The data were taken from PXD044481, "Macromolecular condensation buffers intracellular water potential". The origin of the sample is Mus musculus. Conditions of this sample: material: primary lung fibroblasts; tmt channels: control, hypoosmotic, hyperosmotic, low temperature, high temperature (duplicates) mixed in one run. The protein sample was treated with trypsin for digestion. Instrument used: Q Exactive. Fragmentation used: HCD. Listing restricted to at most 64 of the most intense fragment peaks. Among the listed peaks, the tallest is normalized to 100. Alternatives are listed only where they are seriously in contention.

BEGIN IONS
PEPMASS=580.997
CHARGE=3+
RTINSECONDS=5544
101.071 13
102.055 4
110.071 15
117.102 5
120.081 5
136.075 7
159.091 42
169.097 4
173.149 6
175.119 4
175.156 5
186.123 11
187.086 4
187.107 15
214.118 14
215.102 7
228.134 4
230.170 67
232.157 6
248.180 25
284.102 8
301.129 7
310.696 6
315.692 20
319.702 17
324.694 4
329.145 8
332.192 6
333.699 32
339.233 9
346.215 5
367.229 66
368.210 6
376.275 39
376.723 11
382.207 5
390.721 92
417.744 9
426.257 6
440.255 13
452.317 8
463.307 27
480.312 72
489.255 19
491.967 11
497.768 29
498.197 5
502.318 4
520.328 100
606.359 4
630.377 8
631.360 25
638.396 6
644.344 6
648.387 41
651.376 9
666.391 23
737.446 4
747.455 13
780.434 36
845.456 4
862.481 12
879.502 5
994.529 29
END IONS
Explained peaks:
ion	m/z
y1	376.275
y2	463.307
y2²⁺	232.157
y3	520.328
y4	648.387
y4²⁺	324.694
y5	747.455
y6	862.481
b1	367.229
b2	480.312
b3	666.391
b3²⁺	333.699
b4	780.434
b4²⁺	390.721
b5	879.502
b5²⁺	440.255
b6	994.529
b6²⁺	497.768
y3-H2O	502.318
y4-H2O	630.377
y4-NH3	631.360
y4-H2O²⁺	315.692
y6-NH3	845.456
b4-NH3²⁺	382.207
b6-NH3²⁺	489.255
a1	339.233
a2	452.317
a3	638.396
int. NV-CO	186.123
int. VD-CO	187.107
int. NV	214.118
int. VD	215.102
int. VQ	228.134
int. WN	301.129
int. NVD	329.145
immonium Q	101.071
immonium H	110.071
immonium W	159.091
tag ion	230.170
Assignment: [+229.1629]-HLWNVDVQGSK[+229.1629] (firm)
Mods: a TMT 6/10/11-plex tag on the N-terminus and a TMT 6/10/11-plex tag on K11 | Molecular formula: C73[13C]8H127N19[15N]2O21 | Bond coverage: 10 of 10 | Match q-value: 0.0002 | Protein: Argininosuccinate lyase (Asl, Q91YI0) | Location: 33-43 | Protein's organism: Mus musculus